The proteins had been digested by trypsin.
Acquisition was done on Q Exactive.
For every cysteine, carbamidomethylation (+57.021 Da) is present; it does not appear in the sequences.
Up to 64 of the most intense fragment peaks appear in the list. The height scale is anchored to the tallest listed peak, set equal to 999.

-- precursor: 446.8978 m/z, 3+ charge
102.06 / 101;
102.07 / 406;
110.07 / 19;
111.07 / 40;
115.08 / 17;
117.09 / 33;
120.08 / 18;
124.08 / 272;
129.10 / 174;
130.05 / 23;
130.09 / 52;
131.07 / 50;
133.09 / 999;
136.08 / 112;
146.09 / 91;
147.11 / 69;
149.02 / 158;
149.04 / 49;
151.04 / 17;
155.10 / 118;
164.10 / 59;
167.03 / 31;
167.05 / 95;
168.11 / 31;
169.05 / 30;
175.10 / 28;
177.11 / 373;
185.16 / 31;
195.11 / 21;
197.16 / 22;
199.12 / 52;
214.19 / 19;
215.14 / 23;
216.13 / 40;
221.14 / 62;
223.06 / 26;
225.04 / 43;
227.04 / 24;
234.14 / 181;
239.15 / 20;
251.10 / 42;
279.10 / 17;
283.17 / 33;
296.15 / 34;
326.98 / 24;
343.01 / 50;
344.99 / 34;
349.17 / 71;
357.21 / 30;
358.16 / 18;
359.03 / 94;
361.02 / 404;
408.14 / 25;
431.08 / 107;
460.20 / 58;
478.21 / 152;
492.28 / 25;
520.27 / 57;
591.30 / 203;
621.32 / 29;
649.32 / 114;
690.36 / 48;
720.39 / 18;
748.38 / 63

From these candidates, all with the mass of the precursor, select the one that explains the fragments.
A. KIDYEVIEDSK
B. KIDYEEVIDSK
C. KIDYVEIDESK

Final answer: A, KIDYEVIEDSK. Matched b and y fragment ions: 11 for A, 7 for B and 8 for C.

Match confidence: 99%
Peaks accounted for: 102.06 immonium E, 129.10 y1-H2O, 130.09 y1-NH3, 136.08 immonium Y, 147.11 y1, 214.19 a2, 216.13 y2-H2O, 234.14 y2, 296.15 y5++, 349.17 y3, 357.21 b3, 358.16 internal-IED, 408.14 internal-DYE, 460.20 y4-H2O, 478.21 y4, 492.28 a4, 520.27 b4, 591.30 y5, 621.32 a5, 649.32 b5, 690.36 y6, 720.39 a6, 748.38 b6